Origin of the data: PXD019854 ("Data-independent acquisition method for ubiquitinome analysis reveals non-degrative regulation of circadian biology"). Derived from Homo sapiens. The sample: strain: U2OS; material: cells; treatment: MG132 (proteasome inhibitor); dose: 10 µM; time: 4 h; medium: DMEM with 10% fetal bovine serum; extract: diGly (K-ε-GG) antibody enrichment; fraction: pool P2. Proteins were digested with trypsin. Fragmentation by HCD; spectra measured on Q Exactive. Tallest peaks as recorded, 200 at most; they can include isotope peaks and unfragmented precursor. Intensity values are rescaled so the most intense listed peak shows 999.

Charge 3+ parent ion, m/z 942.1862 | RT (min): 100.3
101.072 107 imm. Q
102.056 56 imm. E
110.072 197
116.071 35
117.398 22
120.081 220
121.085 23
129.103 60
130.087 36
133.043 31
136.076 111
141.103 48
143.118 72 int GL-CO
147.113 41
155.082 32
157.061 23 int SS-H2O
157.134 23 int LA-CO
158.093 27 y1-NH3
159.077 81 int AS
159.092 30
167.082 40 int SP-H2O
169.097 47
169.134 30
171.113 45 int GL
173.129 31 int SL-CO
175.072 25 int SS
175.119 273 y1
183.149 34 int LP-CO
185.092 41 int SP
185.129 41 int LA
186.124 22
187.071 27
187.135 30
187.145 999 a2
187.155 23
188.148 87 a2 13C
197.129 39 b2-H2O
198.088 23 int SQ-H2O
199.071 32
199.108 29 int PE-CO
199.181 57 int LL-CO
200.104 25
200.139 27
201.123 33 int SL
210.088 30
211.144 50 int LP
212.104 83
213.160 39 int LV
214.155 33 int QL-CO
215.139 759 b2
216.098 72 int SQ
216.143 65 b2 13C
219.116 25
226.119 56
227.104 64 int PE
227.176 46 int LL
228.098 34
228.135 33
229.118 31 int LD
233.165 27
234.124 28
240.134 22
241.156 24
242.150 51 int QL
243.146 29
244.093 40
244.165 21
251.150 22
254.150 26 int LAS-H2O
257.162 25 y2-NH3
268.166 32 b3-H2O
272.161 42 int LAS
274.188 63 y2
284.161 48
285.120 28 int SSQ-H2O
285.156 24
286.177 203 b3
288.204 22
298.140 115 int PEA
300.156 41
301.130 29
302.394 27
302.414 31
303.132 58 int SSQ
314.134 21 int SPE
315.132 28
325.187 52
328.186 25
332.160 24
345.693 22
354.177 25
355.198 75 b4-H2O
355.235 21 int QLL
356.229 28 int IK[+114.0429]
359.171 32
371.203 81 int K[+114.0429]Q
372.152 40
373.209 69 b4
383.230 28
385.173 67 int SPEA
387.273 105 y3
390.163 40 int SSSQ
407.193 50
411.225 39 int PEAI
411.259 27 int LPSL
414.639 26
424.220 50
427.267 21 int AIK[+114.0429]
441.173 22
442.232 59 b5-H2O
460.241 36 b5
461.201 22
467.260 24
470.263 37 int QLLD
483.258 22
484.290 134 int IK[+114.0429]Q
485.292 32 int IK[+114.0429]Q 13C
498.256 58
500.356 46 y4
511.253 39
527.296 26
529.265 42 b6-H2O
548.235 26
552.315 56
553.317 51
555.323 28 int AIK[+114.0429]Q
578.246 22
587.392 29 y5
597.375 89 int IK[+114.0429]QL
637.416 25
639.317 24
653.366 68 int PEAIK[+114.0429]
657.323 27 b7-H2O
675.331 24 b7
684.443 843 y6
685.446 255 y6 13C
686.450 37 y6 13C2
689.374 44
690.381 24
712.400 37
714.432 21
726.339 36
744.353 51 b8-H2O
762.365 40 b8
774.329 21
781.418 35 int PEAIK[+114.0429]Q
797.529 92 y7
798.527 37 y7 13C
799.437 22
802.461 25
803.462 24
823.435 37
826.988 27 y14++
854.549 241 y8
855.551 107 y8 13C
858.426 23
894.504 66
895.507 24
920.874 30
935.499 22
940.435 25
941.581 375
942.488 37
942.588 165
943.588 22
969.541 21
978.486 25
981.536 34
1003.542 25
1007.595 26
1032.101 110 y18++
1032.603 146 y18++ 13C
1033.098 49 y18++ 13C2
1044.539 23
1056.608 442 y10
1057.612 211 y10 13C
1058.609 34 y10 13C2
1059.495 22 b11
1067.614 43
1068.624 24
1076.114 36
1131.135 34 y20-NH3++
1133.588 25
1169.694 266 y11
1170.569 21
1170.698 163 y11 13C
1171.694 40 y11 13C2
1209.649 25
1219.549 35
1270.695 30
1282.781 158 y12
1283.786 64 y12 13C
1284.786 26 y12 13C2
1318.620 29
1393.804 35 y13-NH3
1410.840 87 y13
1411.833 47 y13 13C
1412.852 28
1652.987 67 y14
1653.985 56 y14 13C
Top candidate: TLASSSQSPEAIK[+114.0429]QLLDSGLPSLLVR
Estimated probability: 0.99
Modified residues: a diglycine remnant of ubiquitin on K13; Elemental formula: C122H210N34O42; Monoisotopic mass: 2823.5342 Da; Matched intensity: 68%; Backbone bonds with an ion: 20 of 25; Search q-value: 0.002; Protein's organism: Homo sapiens; Cleavage: one end was not made by the enzyme; Order not fixed by the main ion series: T1-L2, S6-Q7, P9-A11, D17-S18